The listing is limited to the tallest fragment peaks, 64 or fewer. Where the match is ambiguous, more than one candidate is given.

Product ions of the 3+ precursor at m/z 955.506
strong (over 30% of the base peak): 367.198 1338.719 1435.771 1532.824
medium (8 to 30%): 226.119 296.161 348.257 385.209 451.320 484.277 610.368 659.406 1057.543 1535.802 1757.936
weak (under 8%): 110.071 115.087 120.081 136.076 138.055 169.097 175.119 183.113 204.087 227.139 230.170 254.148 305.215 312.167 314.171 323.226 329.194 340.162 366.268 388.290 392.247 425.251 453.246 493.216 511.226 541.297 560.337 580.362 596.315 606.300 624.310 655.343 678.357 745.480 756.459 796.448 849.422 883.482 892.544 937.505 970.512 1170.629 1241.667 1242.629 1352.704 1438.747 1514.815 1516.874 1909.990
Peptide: [Acetyl]-ALSAVGGGPGGGALPQPPPALSSSWPALGPR - confident
PTMs: acetylation on the N-terminus | Calculated monoisotopic mass: 2863.4981 Da | Protein: Isoform 2 of SH3 and multiple ankyrin repeat domains protein 1 (Shank1, Q9WV48-2) | Position in protein: 2-32 | Order not fixed by the main ion series: A1-L2, P9-L14, P15-Q16, P26-L28, G29-P30
Peak identities: 169.097 PA internal | 175.119 y1 | 226.119 PQ internal | 227.139 b2 | 296.161 b3-H2O | 312.167 y3-NH3 | 314.171 b3 | 329.194 y3 | 340.162 PGGGA internal | 367.198 b4-H2O | 385.209 b4 | 425.251 y4-NH3 | 453.246 PGGGAL internal | 484.277 b5 | 541.297 b6 | 610.368 y6 | 655.343 b8 | 796.448 y7 | 883.482 y8 | 970.512 y9 | 1057.543 y10 | 1170.629 y11 | 1241.667 y12 | 1338.719 y13 | 1435.771 y14 | 1514.815 y15-H2O | 1532.824 y15 | 1757.936 y17

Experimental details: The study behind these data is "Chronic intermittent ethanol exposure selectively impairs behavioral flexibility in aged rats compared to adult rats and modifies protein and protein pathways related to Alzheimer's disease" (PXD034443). This one is from Rattus norvegicus. Recorded for this sample: material: hippocampus; time: aged (70 weeks old at start); tmt mix: ethanol gavage and water gavage rats; fraction: 7. Protease: trypsin. The spectra were recorded on Q Exactive HF.